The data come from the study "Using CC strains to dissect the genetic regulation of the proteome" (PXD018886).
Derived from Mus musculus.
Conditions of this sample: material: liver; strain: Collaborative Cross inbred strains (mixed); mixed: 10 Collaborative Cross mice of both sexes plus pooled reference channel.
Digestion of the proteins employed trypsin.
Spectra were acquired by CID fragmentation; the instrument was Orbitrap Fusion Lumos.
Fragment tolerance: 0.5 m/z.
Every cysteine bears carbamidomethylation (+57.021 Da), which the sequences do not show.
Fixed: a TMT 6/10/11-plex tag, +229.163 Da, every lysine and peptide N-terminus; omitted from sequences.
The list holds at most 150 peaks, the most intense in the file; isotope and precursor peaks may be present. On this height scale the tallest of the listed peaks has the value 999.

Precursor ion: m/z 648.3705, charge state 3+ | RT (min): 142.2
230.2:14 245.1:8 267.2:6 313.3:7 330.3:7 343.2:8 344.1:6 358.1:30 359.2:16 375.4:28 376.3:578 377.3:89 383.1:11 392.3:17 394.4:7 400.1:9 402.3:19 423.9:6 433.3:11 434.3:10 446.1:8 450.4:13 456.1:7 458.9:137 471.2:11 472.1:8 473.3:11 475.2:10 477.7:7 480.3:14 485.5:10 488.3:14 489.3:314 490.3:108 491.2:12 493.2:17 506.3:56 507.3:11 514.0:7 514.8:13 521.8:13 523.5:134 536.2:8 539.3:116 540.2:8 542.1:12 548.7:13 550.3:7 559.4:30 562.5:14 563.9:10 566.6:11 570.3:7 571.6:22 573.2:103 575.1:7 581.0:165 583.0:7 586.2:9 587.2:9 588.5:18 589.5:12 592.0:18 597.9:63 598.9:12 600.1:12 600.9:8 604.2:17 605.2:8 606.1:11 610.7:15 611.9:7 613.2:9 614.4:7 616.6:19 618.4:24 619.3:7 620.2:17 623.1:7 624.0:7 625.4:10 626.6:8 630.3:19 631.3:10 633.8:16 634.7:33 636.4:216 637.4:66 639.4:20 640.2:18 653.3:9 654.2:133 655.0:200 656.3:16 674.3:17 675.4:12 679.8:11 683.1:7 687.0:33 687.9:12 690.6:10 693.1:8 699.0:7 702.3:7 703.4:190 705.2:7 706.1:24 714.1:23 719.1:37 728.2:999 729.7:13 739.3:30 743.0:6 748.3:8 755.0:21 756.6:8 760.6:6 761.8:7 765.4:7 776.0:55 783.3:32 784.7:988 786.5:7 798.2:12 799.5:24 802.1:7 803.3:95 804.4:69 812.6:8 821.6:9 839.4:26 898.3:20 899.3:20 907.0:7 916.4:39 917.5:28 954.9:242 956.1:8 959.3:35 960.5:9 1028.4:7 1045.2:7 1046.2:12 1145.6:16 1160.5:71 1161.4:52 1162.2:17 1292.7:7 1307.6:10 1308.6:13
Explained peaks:
mz,ion
728.2,b10++
784.7,b11++
376.3,y1
489.3,y2
636.4,y3
581.0,b8++
458.9,b6++
523.5,b7++
654.2,b9++
490.3,y2 M+1
803.3,b5
377.3,y1 M+1
1160.5,b8
637.4,y3 M+1
506.3,b2
1161.4,b8 M+1
916.4,b6
917.5,b6 M+1
618.4,y3-H2O
507.3,b2 M+1
619.3,y3-H2O M+1
Candidate sequences:
1. IYPAELEDFFLK: 99%
Mods: only the fixed ones
Formula: C89[13C]8H145N15[15N]2O24
Calculated mass: 1942.0857 Da
Explained intensity: 62%
Bonds covered: 8 of 11
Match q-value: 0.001
Termini: one end was not made by the enzyme
Stretches of unproven order: I1-Y2, P3-E5